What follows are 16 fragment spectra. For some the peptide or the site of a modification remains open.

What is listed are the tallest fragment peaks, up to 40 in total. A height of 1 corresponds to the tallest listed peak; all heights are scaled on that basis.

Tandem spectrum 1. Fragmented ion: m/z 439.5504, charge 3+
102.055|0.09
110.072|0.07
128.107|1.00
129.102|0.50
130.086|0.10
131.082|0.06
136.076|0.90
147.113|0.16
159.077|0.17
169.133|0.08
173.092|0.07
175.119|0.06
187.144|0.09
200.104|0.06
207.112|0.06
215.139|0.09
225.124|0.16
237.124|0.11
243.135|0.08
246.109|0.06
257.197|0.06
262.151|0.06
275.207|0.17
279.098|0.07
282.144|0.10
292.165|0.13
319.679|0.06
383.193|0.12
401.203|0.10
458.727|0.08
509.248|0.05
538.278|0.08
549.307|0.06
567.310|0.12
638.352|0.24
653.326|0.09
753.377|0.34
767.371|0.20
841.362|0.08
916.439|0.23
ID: (+42.01)-LSGTYDAEYKK - fairly high
Modified residues: acetylation on the N-terminus
Order taken from the database: L1-S2, E8-Y9
Explained peaks: 102.055 is imm(E) | 128.107 is a1 | 129.102 is y1-H2O | 130.086 is y1-NH3 | 131.082 is internal-GT-CO | 136.076 is imm(Y) | 147.113 is y1 | 159.077 is internal-GT | 215.139 is a2 | 225.124 is b2-H2O | 243.135 is b2 | 246.109 is internal-SGT | 257.197 is y2-H2O | 275.207 is y2 | 279.098 is internal-YD | 282.144 is b3-H2O | 292.165 is internal-YK | 319.679 is y5^2 | 383.193 is b4-H2O | 401.203 is b4 | 458.727 is y7^2 | 509.248 is y8^2 | 549.307 is y4-H2O | 567.310 is y4 | 638.352 is y5 | 753.377 is y6 | 916.439 is y7

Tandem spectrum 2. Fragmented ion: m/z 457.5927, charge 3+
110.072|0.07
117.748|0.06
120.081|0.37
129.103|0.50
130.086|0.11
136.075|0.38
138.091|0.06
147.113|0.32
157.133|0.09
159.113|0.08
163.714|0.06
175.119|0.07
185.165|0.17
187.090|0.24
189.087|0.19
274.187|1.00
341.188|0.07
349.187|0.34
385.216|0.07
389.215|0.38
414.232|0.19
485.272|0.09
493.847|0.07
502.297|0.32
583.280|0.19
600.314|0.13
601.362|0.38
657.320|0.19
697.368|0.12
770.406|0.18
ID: KENIN(+0.98)GIVLDVR - fairly high / KEN(+0.98)INGIVLDVR - very low
The peaks do not settle the modification site.
Modified residues: deamidation on N5
Order taken from the database: K1-I4, N5-G6
Explained peaks (top candidate): 175.119 is y1 | 274.187 is y2 | 389.215 is y3 | 485.272 is b4 | 502.297 is y4 | 601.362 is y5 | 657.320 is b6 | 770.406 is b7

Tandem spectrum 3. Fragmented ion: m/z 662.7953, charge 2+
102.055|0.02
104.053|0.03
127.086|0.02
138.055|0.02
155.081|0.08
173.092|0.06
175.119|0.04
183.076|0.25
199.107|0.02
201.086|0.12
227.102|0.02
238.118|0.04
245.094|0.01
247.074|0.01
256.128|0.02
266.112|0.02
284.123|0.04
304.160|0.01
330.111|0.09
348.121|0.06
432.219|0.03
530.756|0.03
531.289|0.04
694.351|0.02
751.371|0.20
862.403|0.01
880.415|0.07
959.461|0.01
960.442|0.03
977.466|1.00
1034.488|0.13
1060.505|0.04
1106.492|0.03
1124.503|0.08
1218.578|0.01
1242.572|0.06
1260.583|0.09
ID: (+42.01)-SAM(+15.99)PEGYVQER - medium
Explained peaks: 102.055 is a1 | 104.053 is imm(M) | 173.092 is a2 | 175.119 is y1 | 183.076 is b2-H2O | 199.107 is internal-PE-CO | 201.086 is b2 | 227.102 is internal-PE | 245.094 is internal-M(+15.99)P | 284.123 is b3-CH4SO | 304.160 is y2 | 330.111 is b3-H2O | 348.121 is b3 | 432.219 is y3 | 531.289 is y4 | 694.351 is y5 | 751.371 is y6 | 862.403 is y7-H2O | 880.415 is y7 | 959.461 is y8-H2O | 960.442 is y8-NH3 | 977.466 is y8 | 1060.505 is y9-CH4SO | 1106.492 is y9-H2O | 1124.503 is y9

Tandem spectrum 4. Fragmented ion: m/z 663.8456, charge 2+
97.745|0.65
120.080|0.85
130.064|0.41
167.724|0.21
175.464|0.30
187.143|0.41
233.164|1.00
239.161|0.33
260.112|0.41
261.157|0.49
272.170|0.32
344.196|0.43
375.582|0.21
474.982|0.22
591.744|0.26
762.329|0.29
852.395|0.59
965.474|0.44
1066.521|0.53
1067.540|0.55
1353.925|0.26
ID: IFTIAQW(+31.99)YPR - very low
Explained peaks: 120.080 is imm(F) | 233.164 is a2 | 261.157 is b2 | 272.170 is y2 | 344.196 is b3-H2O | 852.395 is y6 | 965.474 is y7 | 1066.521 is y8

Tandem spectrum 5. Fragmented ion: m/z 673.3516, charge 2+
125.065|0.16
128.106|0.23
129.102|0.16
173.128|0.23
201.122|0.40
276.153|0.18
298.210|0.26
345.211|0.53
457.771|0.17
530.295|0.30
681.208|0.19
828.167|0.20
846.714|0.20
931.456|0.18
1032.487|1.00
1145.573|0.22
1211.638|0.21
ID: VTITSNAEGQPTK - fairly high
Modified residues: none
From protein: DUF1573 domain-containing protein (SAMN05444388_101189, A0A1M5FZN7)
Protein positions: 110-122
Species: Flavobacterium johnsoniae
Order taken from the database: V1-T2, S5-E8, G9-Q10, P11-K13
Explained peaks: 129.102 is y1-H2O | 173.128 is a2 | 201.122 is b2 | 345.211 is y3 | 530.295 is y5 | 931.456 is y9 | 1032.487 is y10 | 1145.573 is y11

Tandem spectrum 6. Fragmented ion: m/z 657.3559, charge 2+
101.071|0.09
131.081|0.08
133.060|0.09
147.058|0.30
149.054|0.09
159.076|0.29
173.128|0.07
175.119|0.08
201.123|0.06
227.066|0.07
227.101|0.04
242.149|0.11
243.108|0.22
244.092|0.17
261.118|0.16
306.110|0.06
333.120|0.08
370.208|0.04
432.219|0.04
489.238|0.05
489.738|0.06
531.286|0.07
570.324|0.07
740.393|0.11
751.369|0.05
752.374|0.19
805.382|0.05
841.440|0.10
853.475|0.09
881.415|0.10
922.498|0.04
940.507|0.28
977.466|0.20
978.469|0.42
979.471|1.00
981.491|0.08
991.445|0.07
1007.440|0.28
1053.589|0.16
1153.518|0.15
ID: VTGPSKPSSVIQN - high
Modified residues: none
From protein: SprC (sprC, A1E5U3)
Protein positions: 394-406
Species: Flavobacterium johnsoniae
Order taken from the database: V1-T2, G3-K6, P7-S9
Explained peaks: 101.071 is imm(Q) | 133.060 is y1 | 173.128 is a2 | 201.123 is b2 | 243.108 is y2-H2O | 244.092 is y2-NH3 | 261.118 is y2 | 370.208 is internal-GPSK | 570.324 is b6 | 841.440 is b9 | 922.498 is b10-H2O | 940.507 is b10 | 1053.589 is b11

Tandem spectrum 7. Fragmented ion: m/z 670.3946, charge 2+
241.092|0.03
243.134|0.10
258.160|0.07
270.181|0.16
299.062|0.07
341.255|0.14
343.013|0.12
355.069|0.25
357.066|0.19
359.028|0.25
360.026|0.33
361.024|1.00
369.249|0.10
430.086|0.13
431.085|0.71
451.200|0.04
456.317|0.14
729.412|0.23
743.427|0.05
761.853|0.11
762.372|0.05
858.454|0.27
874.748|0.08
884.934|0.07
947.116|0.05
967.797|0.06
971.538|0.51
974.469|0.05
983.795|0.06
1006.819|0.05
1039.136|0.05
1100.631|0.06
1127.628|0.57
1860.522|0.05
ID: IVGVLEGTDPVLK - high
Modified residues: none
Order taken from the database: I1-V2, G7-D9, P10-K13
Explained peaks: 270.181 is b3 | 341.255 is y3-H2O | 369.249 is b4 | 456.317 is y4 | 729.412 is y7 | 858.454 is y8 | 971.538 is y9 | 1127.628 is y11

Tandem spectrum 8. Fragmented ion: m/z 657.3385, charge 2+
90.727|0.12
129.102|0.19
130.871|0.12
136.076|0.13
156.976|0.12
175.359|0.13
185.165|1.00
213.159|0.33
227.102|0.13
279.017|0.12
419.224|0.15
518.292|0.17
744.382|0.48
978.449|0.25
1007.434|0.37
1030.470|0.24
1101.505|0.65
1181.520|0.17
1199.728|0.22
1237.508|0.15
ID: LVAGDNPEVNASK - fairly high
Modified residues: none
From protein: Peptidase M1 membrane alanine aminopeptidase domain-containing protein (SAMN05444388_101130, A0A1M5FVS1)
Protein positions: 615-627
Species: Flavobacterium johnsoniae
Order taken from the database: L1-V2, G4-N6, P7-E8, N10-K13
Explained peaks: 129.102 is y1-H2O | 185.165 is a2 | 213.159 is b2 | 227.102 is internal-PE | 419.224 is y4 | 518.292 is y5 | 744.382 is y7 | 1030.470 is y10 | 1101.505 is y11

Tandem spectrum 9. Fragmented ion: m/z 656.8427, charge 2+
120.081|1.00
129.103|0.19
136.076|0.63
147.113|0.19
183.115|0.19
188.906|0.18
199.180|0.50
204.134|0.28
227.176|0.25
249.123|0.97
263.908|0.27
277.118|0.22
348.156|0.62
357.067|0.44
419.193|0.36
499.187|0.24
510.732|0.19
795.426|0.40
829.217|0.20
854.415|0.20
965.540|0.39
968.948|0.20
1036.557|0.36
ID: (+42.01)-AYAAVIDSYLGK - fairly high
Modified residues: acetylation on the N-terminus
Order taken from the database: A1-Y2, I6-L10
Explained peaks: 129.103 is y1-H2O | 136.076 is imm(Y) | 147.113 is y1 | 204.134 is y2 | 249.123 is a2 | 277.118 is b2 | 348.156 is b3 | 419.193 is b4 | 795.426 is y7 | 965.540 is y9 | 1036.557 is y10

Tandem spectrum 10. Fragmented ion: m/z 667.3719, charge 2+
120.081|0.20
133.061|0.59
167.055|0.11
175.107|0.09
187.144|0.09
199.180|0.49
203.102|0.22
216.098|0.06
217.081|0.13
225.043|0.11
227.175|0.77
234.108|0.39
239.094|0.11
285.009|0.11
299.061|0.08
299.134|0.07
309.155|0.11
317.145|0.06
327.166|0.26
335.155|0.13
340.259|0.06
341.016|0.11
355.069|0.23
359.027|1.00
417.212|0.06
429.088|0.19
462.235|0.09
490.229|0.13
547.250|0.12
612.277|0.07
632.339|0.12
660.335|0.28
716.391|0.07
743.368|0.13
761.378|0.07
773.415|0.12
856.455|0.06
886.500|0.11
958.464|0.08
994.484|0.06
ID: LIIPTQYGITTN - high
Modified residues: none
From protein: WG containing repeat-containing protein (SAMN05444388_101841, A0A1M5HFM2)
Protein positions: 311-322
Species: Flavobacterium johnsoniae
Order taken from the database: P4-G8
Explained peaks: 133.061 is y1 | 199.180 is a2 | 216.098 is y2-H2O | 217.081 is y2-NH3 | 227.175 is b2 | 234.108 is y2 | 309.155 is internal-PTQ-H2O | 317.145 is y3-H2O | 327.166 is internal-PTQ | 335.155 is y3 | 340.259 is b3 | 462.235 is internal-QYGI | 490.229 is internal-PTQY | 547.250 is internal-PTQYG | 660.335 is internal-PTQYGI | 886.500 is b8 | 994.484 is y9

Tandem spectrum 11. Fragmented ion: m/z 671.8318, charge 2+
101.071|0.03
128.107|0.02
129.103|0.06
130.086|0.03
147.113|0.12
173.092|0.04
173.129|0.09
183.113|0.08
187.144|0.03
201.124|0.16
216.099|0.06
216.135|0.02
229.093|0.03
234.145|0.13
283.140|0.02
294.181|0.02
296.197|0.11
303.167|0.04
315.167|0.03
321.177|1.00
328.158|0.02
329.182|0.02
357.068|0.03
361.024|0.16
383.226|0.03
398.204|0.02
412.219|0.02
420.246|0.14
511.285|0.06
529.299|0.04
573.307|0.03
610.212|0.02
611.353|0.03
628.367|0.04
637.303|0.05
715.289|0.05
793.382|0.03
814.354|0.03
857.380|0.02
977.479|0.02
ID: VTISQVSGC(+47.98)VSSK - fairly high
Modified residues: trioxidation on C9
From protein: SprC (sprC, A1E5U3)
Protein positions: 376-388
Species: Flavobacterium johnsoniae
Order taken from the database: V1-T2, I3-Q5, S7-C9
Explained peaks: 101.071 is imm(Q) | 129.103 is y1-H2O | 130.086 is y1-NH3 | 147.113 is y1 | 173.129 is a2 | 183.113 is b2-H2O | 201.124 is b2 | 216.099 is internal-SQ | 216.135 is y2-H2O | 234.145 is y2 | 296.197 is b3-H2O | 303.167 is y3-H2O | 315.167 is internal-SQV | 321.177 is y3 | 329.182 is internal-ISQ | 383.226 is b4-H2O | 420.246 is y4 | 511.285 is b5-H2O | 529.299 is b5 | 628.367 is b6 | 715.289 is y7 | 814.354 is y8

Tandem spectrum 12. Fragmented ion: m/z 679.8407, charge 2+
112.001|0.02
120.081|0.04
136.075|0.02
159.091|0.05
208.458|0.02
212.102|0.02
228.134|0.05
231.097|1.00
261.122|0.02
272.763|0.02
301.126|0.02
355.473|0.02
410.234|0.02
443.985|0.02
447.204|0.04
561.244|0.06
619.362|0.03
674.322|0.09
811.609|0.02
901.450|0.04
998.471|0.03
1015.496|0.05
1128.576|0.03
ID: LGGLNPYWNIPD - medium
Explained peaks: 136.075 is imm(Y) | 159.091 is imm(W) | 212.102 is internal-NP | 228.134 is b3 | 231.097 is y2 | 261.122 is internal-PY | 301.126 is internal-WN | 447.204 is internal-PYW | 561.244 is internal-NPYW | 674.322 is internal-PYWNI | 901.450 is b8 | 998.471 is b9-NH3 | 1015.496 is b9 | 1128.576 is b10

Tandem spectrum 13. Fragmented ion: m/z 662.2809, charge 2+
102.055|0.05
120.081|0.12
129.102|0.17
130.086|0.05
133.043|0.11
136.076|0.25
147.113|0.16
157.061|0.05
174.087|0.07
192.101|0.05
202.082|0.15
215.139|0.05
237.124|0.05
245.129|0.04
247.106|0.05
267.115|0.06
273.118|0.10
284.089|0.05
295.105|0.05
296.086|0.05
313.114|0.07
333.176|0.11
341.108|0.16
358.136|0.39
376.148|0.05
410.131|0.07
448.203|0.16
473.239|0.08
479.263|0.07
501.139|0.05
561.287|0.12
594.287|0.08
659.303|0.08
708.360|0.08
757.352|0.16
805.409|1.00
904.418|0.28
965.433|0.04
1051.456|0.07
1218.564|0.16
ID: NSAM(+15.99)FYDFNAK - fairly high
Modified residues: oxidation on M4
Order taken from the database: N1-S2, F8-A10
Explained peaks: 120.081 is imm(F) | 129.102 is y1-H2O | 130.086 is y1-NH3 | 136.076 is imm(Y) | 147.113 is y1 | 174.087 is a2 | 202.082 is b2 | 273.118 is b3 | 479.263 is y4 | 594.287 is y5 | 757.352 is y6 | 904.418 is y7 | 1051.456 is y8

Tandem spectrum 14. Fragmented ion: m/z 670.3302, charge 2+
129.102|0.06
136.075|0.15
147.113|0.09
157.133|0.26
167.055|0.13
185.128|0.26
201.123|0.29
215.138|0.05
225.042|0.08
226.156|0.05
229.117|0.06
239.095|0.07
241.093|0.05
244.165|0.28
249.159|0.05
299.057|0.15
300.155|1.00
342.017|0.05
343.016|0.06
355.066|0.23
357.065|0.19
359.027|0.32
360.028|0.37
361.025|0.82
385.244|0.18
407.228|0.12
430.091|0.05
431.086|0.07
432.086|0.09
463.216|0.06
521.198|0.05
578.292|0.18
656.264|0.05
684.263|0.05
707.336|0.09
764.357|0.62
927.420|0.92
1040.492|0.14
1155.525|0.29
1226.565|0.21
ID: IADIYGEGNYPK - high
Modified residues: none
Order taken from the database: G8-N9
Explained peaks: 129.102 is y1-H2O | 136.075 is imm(Y) | 147.113 is y1 | 157.133 is a2 | 185.128 is b2 | 201.123 is internal-DI-CO | 226.156 is y2-H2O | 229.117 is internal-DI | 244.165 is y2 | 300.155 is b3 | 407.228 is y3 | 463.216 is internal-ADIY | 578.292 is y5 | 707.336 is y6 | 764.357 is y7 | 927.420 is y8 | 1155.525 is y10 | 1226.565 is y11

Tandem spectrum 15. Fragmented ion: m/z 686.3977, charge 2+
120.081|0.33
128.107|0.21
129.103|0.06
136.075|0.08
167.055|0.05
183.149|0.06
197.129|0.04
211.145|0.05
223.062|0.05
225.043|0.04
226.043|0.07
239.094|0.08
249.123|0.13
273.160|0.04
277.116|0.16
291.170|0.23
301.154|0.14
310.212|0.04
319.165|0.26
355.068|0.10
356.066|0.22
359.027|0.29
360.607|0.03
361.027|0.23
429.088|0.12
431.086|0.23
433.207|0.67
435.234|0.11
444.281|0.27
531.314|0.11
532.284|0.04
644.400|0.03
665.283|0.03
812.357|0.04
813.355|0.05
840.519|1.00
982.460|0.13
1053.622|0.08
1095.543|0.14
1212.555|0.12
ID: (+42.01)-LYNVPVISPLSK - fairly high
Modified residues: acetylation on the N-terminus
Order taken from the database: L1-Y2, P5-V6, P9-K12
Explained peaks: 128.107 is a1 | 129.103 is y1-H2O | 136.075 is imm(Y) | 183.149 is internal-PL-CO | 197.129 is internal-VP | 211.145 is internal-PL | 291.170 is a2 | 301.154 is b2-H2O | 310.212 is internal-PVI | 319.165 is b2 | 433.207 is b3 | 444.281 is y4 | 531.314 is y5 | 644.400 is y6 | 840.519 is y8 | 1053.622 is y10

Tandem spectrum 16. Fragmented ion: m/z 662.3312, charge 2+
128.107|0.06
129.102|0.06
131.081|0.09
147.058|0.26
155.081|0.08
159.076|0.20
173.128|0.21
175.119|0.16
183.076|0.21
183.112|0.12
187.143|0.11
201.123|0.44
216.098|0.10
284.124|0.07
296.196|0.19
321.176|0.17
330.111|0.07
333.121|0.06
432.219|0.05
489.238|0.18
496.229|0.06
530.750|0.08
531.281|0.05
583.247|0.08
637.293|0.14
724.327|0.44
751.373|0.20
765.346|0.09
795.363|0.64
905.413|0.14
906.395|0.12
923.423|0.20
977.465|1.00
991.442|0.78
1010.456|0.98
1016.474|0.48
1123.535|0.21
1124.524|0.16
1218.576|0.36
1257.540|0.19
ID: VTISQASGC(+57.02)VSSK - medium
Explained peaks: 129.102 is y1-H2O | 131.081 is internal-AS-CO | 159.076 is internal-AS | 173.128 is a2 | 183.112 is b2-H2O | 201.123 is b2 | 216.098 is internal-SQ | 296.196 is b3-H2O | 321.176 is y3 | 637.293 is y6 | 724.327 is y7 | 795.363 is y8 | 905.413 is y9-H2O | 906.395 is y9-NH3 | 923.423 is y9 | 1010.456 is y10 | 1123.535 is y11

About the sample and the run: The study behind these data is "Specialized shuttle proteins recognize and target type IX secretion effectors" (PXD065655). The sample is from Flavobacterium johnsoniae. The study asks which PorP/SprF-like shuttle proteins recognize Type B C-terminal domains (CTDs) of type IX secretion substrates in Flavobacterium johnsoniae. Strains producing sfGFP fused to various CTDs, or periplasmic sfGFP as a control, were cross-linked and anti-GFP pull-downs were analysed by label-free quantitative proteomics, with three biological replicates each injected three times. Digestion: trypsin. Instrument | Q Exactive Plus. Where isotope peaks gave a fragment's charge, it was converted to its singly charged m/z.